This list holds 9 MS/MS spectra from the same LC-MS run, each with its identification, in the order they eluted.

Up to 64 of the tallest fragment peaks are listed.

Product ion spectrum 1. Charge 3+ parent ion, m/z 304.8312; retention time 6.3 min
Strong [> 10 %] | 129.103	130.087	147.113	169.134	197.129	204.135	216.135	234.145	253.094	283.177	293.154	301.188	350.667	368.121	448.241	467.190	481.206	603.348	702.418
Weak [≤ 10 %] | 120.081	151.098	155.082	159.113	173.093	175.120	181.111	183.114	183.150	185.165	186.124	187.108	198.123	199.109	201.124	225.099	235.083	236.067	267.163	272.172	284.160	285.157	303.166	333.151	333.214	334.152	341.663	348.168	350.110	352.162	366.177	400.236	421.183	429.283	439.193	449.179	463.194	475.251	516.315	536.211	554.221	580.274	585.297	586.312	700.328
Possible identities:
* VLDHDVSK | 0.99
Modifications: none; Intensity explained: 43%; Cleavages seen: 6 of 7; Species: Homo sapiens; Residues whose order the peaks leave open: V1-L2
Labelled peaks:
- y1-H2O, 129.10
- y1-NH3, 130.09
- y1, 147.11
- a2, 185.17
- y2-H2O, 216.14
- y2, 234.15
- y5++, 293.15
- y3, 333.21
- y6-H2O++, 341.66
- y6++, 350.67
- int HDV, 352.16
- int LDH, 366.18
- int DHD, 368.12
- int HDVS, 439.19
- y4, 448.24
- int DHDV, 467.19
- int LDHD, 481.21
- b5, 580.27
- y5, 585.30
- y6, 700.33
Probably mixed in: LPVSSKPGK (3+, m/z 304.86): y2 204.14, y3 301.19, y4 429.28, y5 516.32, y6 603.35, y7 702.42

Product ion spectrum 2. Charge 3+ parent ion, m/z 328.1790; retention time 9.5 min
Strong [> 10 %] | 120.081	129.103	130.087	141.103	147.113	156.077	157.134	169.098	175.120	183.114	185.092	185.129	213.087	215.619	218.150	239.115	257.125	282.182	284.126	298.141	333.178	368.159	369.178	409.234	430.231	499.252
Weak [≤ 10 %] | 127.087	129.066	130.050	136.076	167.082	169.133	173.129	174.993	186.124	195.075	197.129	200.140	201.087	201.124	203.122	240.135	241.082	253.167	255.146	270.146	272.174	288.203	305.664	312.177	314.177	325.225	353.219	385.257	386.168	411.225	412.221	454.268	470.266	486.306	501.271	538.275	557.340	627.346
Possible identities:
* IAPAEAPDAK | 0.99
Modifications: none; Intensity explained: 48%; Cleavages seen: 8 of 9; Species: Homo sapiens; Residues whose order the peaks leave open: I1-A2
Labelled peaks:
- y1-H2O, 129.10
- y1-NH3, 130.09
- y1, 147.11
- a2, 157.13
- b2, 185.13
- y2-H2O, 200.14
- y2-NH3, 201.12
- y4++, 215.62
- y2, 218.15
- int APA, 240.14
- b3, 282.18
- int APD, 284.13
- int PAE, 298.14
- a4, 325.23
- y3, 333.18
- b4, 353.22
- int APAE, 369.18
- y4-H2O, 412.22
- y4, 430.23
- y5, 501.27

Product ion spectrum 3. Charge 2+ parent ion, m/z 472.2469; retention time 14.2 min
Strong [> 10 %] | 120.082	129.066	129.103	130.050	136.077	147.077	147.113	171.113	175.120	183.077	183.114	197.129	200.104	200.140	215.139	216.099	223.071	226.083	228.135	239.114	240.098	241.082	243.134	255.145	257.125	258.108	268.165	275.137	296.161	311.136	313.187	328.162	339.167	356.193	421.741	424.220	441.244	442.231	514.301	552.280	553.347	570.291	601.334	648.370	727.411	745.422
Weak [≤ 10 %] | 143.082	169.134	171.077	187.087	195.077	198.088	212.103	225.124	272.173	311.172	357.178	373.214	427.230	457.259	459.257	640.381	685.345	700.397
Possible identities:
* QDVSPIER | 0.90
Modifications: none; Intensity explained: 7%; Cleavages seen: 4 of 7; Species: Homo sapiens; Residues whose order the peaks leave open: Q1-D2, P5-E7
Labelled peaks:
- y1, 175.12
- a2, 216.10
- b2-H2O, 226.08
- y4, 514.30
- y5, 601.33
- y6, 700.40

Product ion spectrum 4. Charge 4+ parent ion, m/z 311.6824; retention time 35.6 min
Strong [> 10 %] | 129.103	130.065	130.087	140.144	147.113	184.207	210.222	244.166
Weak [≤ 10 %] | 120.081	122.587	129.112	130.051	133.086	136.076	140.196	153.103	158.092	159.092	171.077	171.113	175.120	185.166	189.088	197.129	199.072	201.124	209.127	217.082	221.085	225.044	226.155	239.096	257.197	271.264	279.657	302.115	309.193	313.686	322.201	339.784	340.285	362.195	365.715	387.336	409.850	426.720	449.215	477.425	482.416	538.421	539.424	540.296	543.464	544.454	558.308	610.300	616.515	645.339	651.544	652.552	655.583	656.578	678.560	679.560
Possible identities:
* KKWDLSELPK | 0.90
Modifications: none; Intensity explained: 33%; Cleavages seen: 4 of 9; Species: Homo sapiens; Residues whose order the peaks leave open: W3-D4, L5-L8
Labelled peaks:
- y2++, 122.59
- b2++, 129.10
- y1-NH3, 130.09
- y1, 147.11
- Imm-W, 159.09
- y2-H2O, 226.16
- y2, 244.17
- b2, 257.20
- b4++, 279.66
- b4-H2O, 540.30
- b4, 558.31

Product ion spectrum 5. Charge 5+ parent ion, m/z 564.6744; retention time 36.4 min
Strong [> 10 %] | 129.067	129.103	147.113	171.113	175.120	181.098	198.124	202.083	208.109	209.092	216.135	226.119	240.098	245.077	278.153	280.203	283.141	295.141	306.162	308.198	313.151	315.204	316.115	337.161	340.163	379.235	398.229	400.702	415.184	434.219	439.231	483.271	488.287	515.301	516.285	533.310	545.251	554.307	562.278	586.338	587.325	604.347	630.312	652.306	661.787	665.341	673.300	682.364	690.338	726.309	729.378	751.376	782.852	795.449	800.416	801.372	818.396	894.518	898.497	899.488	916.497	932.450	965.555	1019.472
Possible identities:
* QPPPLAPQSPQGGVMGGSNSNQQQQMR | 0.99
Modifications: none; Intensity explained: 52%; Cleavages seen: 12 of 26; Species: Homo sapiens; Residues whose order the peaks leave open: Q1-P2, P3-L5, P7-S9, P10-G13, V14-N19, S20-N21
Labelled peaks:
- y1, 175.12
- a2, 198.12
- int SN, 202.08
- b2-H2O, 208.11
- b2-NH3, 209.09
- b2, 226.12
- int PQG, 283.14
- int PQS-H2O, 295.14
- y2, 306.16
- int PPL, 308.20
- int PQS, 313.15
- y5-NH3++, 337.16
- int PQGG, 340.16
- int PPLA, 379.24
- y3, 434.22
- int PQGGV, 439.23
- b5-H2O, 515.30
- b5-NH3, 516.29
- b5, 533.31
- y4-NH3, 545.25
- y4, 562.28
- b6-H2O, 586.34
- b6-NH3, 587.33
- b6, 604.35
- y5, 690.34
- y14++, 782.85
- y6-NH3, 801.37
- y6, 818.40
- b9, 916.50
- y8, 1019.47
Probably mixed in: SKVDEAVAVLQAHQAK (3+, m/z 565.31): y1 147.11, b2 216.14, b3 315.20, y4 483.27, y5 554.31, b6 630.31, y6 682.36, b7 729.38, y7 795.45, b8 800.42, y8 894.52, b9 899.49, y9 965.56

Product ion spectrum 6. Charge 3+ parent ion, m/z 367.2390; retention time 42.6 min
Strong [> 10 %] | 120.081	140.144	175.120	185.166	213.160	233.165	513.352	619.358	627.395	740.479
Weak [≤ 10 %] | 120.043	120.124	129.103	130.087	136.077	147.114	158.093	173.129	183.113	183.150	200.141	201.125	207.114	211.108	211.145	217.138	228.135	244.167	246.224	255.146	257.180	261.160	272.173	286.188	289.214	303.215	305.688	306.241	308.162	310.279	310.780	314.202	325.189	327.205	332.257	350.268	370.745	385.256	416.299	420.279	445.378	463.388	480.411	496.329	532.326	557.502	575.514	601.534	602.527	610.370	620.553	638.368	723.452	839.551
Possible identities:
* FLVLNPIKR | 0.99
Modifications: none; Intensity explained: 69%; Cleavages seen: 7 of 8; Species: Homo sapiens; Residues whose order the peaks leave open: F1-L2
Labelled peaks:
- Imm-F, 120.08
- y1-NH3, 158.09
- y1, 175.12
- int PI-CO, 183.15
- int LV-CO, 185.17
- y3-NH3++, 200.14
- int PI, 211.15
- int LV, 213.16
- int LN, 228.14
- a2, 233.17
- y4++, 257.18
- b2, 261.16
- y2-NH3, 286.19
- y2, 303.22
- y5-NH3++, 305.69
- y5++, 314.20
- int LNP, 325.19
- int VLN, 327.21
- y6++, 370.75
- y3, 416.30
- y7++, 420.28
- y4-NH3, 496.33
- y4, 513.35
- y5-NH3, 610.37
- y5, 627.40
- y6-NH3, 723.45
- y6, 740.48
- y7, 839.55

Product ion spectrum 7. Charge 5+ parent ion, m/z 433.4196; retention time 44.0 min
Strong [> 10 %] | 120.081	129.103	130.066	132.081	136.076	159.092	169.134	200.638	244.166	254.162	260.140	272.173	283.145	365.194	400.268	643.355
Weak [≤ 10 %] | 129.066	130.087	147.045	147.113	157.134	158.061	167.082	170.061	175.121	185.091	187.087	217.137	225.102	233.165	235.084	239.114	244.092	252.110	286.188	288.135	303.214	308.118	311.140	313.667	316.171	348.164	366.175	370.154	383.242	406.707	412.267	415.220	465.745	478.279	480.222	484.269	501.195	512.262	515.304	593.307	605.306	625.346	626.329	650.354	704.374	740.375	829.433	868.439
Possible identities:
* YFLNHIDQTTTWQDPRK | 0.90
Modifications: none; Intensity explained: 69%; Cleavages seen: 7 of 16; Species: Homo sapiens; Residues whose order the peaks leave open: Y1-F2, L3-T10, Q13-D14
Labelled peaks:
- Imm-F, 120.08
- y1-H2O, 129.10
- y1-NH3, 130.09
- Imm-Y, 136.08
- y1, 147.11
- Imm-W, 159.09
- y3++, 200.64
- int DQ, 244.09
- int NH, 252.11
- int PR, 254.16
- int TW-CO, 260.14
- a2, 283.15
- y2-NH3, 286.19
- int TW, 288.14
- y2, 303.21
- b2, 311.14
- y5-NH3++, 313.67
- int LNH, 365.19
- y3-NH3, 383.24
- y3, 400.27
- y6-NH3++, 406.71
- y6++, 415.22
- y7++, 465.75
- int LNHI, 478.28
- int NHID, 480.22
- int FLNH, 512.26
- y5-H2O, 625.35
- y5-NH3, 626.33
- y5, 643.36
- y6, 829.43

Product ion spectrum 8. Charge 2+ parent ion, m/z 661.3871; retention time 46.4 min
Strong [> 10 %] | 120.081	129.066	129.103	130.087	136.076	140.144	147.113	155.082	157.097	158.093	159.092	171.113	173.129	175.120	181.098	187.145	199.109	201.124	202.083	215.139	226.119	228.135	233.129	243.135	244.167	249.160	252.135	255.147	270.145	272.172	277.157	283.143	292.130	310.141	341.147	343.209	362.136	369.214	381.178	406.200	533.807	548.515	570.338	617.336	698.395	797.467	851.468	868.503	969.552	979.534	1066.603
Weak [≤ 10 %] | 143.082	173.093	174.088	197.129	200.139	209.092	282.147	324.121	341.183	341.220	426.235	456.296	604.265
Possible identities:
* VGVPTAVQNLAPR | 0.99
Modifications: none; Intensity explained: 39%; Cleavages seen: 11 of 12; Species: Homo sapiens; Residues whose order the peaks leave open: V1-G2
Labelled peaks:
- a2, 129.10
- b2, 157.10
- y1-NH3, 158.09
- y1, 175.12
- int PTA-H2O, 252.14
- y2-NH3, 255.15
- int PTA, 270.15
- y2, 272.17
- y3, 343.21
- int VPTA, 369.21
- y4, 456.30
- y10++, 533.81
- y5, 570.34
- y6, 698.40
- y7, 797.47
- y8-NH3, 851.47
- y8, 868.50
- y9, 969.55
- y10, 1066.60

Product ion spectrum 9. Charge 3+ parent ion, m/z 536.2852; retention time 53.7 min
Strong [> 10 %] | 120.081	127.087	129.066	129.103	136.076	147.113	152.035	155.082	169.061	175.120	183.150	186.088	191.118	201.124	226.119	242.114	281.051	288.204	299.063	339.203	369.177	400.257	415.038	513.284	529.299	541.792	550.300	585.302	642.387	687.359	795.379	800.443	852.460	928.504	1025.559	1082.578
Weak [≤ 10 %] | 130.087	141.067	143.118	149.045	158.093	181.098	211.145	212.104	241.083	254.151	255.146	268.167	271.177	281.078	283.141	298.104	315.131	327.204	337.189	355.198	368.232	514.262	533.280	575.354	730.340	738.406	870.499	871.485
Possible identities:
* GQEPLGPGALHFDLR | 0.99
Modifications: none; Intensity explained: 59%; Cleavages seen: 11 of 14; Species: Homo sapiens; Residues whose order the peaks leave open: G1-Q2, P4-L5, F12-D13
Labelled peaks:
- Imm-F, 120.08
- int GP-CO, 127.09
- int GA, 129.07
- int GP, 155.08
- a2, 158.09
- b2-NH3, 169.06
- y1, 175.12
- int PL-CO, 183.15
- b2, 186.09
- int PL, 211.15
- int GPG, 212.10
- int PGA, 226.12
- int PLG, 268.17
- y2-NH3, 271.18
- int GPGA, 283.14
- y2, 288.20
- b3-NH3, 298.10
- b3, 315.13
- int PGAL, 339.20
- y9++, 513.28
- y10++, 541.79
- y4, 550.30
- y5, 687.36
- y6, 800.44
- y7, 871.49
- y8, 928.50
- y9, 1025.56
- y10, 1082.58

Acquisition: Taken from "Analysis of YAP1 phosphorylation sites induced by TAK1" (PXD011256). Sample source (organism): Homo sapiens. The sample: strain: HEK293T; material: cells; genotype: Flag-YAP with HA-TAK1 overexpression; extract: anti-Flag immunoprecipitate (YAP). Digested with trypsin. Acquisition: HCD on LTQ Orbitrap Elite.